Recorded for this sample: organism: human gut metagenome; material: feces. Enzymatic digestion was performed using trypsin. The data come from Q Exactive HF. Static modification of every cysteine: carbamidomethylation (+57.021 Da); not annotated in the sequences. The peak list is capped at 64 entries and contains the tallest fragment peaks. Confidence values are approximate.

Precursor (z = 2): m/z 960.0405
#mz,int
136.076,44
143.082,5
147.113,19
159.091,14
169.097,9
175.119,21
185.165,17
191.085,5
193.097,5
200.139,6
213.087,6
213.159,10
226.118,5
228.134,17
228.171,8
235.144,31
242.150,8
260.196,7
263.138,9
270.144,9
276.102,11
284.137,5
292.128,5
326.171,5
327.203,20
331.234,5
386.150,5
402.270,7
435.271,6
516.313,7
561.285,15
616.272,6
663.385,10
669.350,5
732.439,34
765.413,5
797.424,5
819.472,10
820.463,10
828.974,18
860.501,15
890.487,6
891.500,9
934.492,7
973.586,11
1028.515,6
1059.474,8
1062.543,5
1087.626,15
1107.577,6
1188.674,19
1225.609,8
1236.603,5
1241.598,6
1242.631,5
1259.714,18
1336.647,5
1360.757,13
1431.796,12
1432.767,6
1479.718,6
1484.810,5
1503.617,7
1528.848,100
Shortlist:
1. YVKPATATNLQPTVLFR - almost certain, 99%
Modified residues: none | Elemental formula: C89H143N23O24 | Calculated mass: 1918.0676 Da | Mass error: -0.6 ppm | Share of listed intensity explained: 62% | Bond coverage: 12 of 16 | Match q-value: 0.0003 | Neutral mass: 1918.066 Da | Residues the ladder does not order: Y1-V2, P12-V14, L15-F16
Ion assignments:
y1 175.12
y3 435.27
y6 732.44
y7 860.50
y8 973.59
y9 1087.63
y10 1188.67
y11 1259.71
y12 1360.76
y13 1431.80
y14 1528.85
y15^2 828.97
b2 263.14
b14 1484.81
y15-NH3^2 820.46
a2 235.14
int(PA) 169.10
int(VL-CO) 185.17
int(NL-CO) 200.14
int(VL) 213.16
int(QP) 226.12
int(NL) 228.13
int(VK) 228.17
int(LQ) 242.15
int(PAT) 270.14
Y immonium 136.08